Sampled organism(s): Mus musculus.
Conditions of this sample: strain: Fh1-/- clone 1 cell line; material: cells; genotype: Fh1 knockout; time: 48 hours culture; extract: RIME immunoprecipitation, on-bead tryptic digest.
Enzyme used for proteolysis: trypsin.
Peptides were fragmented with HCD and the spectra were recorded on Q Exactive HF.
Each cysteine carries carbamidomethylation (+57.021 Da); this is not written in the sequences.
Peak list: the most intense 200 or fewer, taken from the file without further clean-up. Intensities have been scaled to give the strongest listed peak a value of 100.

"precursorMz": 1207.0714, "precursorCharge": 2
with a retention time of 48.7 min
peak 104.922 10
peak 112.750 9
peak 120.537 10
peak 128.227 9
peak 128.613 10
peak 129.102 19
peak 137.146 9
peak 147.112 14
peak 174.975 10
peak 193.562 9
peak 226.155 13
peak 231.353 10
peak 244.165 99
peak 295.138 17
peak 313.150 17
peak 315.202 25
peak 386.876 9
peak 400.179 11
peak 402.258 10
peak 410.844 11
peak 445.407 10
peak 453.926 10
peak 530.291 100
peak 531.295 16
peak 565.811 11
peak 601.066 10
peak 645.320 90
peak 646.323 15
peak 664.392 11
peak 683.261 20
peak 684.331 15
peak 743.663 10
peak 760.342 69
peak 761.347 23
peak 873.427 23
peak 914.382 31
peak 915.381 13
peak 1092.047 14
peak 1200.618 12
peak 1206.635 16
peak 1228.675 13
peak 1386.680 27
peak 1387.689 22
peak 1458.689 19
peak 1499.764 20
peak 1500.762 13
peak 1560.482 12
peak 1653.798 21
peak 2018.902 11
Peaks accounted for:
mz,ion
147.11,y1 +K
244.17,y2 +P
315.20,y3 +A
530.29,y5 +SQ
645.32,y6 +D
760.34,y7 +N(+0.98)
873.43,y8 +L
1200.62,y11 +AQK
1386.68,y13 +GE
1499.76,y14 +L
1092.05,y21²⁺
914.38,b9
1653.80,b16
129.10,y1-H2O
226.16,y2-H2O
683.26,b7-H2O
295.14,internal PSQ-H2O
313.15,internal PSQ
400.18,internal PSQS
531.30,y5 13C
646.32,y6 13C
761.35,y7 13C
915.38,b9 13C
1387.69,y13 13C
1500.76,y14 13C
Candidate peptides:
1. DDPSQSANVLGEAQKLN(+0.98)DSQAPK: confident, 99%
Calculated monoisotopic mass: 2412.1405 Da; Error: -5.1 ppm; Matched intensity: 74%; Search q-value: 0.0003; Protein match: Immunoglobulin G-binding protein A (spa, P38507); Taxon: Staphylococcus aureus; Observed mass: 2412.128 Da; Residues whose order the peaks leave open: P3-V9, G11-E12, A13-K15, S19-Q20